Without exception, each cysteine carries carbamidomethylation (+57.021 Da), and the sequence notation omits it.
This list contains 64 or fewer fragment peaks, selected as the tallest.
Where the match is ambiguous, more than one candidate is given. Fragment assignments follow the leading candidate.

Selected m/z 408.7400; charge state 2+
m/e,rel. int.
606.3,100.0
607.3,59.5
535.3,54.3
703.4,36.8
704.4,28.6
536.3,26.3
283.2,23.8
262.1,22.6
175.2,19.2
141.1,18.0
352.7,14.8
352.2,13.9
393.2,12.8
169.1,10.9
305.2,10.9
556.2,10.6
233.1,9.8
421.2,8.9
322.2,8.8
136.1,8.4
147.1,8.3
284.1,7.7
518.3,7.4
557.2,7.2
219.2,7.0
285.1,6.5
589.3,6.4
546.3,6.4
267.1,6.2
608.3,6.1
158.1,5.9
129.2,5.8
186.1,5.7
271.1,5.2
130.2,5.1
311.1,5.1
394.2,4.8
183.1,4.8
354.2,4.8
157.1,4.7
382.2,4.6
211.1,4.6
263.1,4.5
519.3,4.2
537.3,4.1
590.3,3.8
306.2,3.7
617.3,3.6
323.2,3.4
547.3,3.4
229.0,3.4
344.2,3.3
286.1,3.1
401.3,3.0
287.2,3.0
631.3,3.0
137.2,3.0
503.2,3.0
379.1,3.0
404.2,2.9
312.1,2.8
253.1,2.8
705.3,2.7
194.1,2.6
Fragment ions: 175.2 y1 +R | 322.2 y2 +F | 421.2 y3 +V | 535.3 y4 +N | 606.3 y5 +A | 703.4 y6 +P | 352.2 y6(2+) | 211.1 b2 +LP | 157.1 y1-H2O | 305.2 y2-NH3 | 404.2 y3-NH3 | 518.3 y4-NH3 | 589.3 y5-NH3 | 379.1 b4-NH3 | 183.1 a2
Peptide candidates:
1. LPANVFR 99%
Modified residues: none
Theoretical neutral mass: 815.4654 Da
Mass error: +0.1 ppm
Protein match: Cobalamin synthesis protein, P47K (Tery_0441, Q119C4)
Location: 315-321
Organism: Trichodesmium erythraeum

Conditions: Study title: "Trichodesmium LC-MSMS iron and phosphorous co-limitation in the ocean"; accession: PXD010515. The sample derives from Trichodesmium erythraeum IMS101. Sample details: strain: IMS101. Proteins were cut into peptides with trypsin. What were the spectra measured on? Orbitrap Fusion. Fragment masses are of low resolution, good to about 0.5 m/z.